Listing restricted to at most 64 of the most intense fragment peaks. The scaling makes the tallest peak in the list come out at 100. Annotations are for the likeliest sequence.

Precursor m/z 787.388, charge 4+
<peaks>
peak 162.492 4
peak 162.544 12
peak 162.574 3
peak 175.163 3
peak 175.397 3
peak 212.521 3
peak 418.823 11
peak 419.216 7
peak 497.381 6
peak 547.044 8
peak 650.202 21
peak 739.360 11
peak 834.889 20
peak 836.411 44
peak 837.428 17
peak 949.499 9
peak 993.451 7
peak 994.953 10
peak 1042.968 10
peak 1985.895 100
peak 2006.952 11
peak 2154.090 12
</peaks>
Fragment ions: 1985.895 (b19) | 836.411 (y8) | 834.889 (b16(2+)) | 739.360 (b6) | 1042.968 (b20(2+)) | 949.499 (y9) | 993.451 (b19(2+))
Best hit: DSFIIYQGHHGDVGAAMADVILPGAAYTEK - possible, 60% / anything else - possible, 40%
Measured neutral mass: 3145.523 Da

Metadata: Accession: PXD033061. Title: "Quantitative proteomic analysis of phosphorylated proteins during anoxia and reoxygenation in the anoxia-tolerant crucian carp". The sample was sourced from Carassius carassius. The sample: material: brain; extract: phosphopeptides (TiO2 enrichment). Proteins were cut into peptides with trypsin. Data acquired on Q Exactive.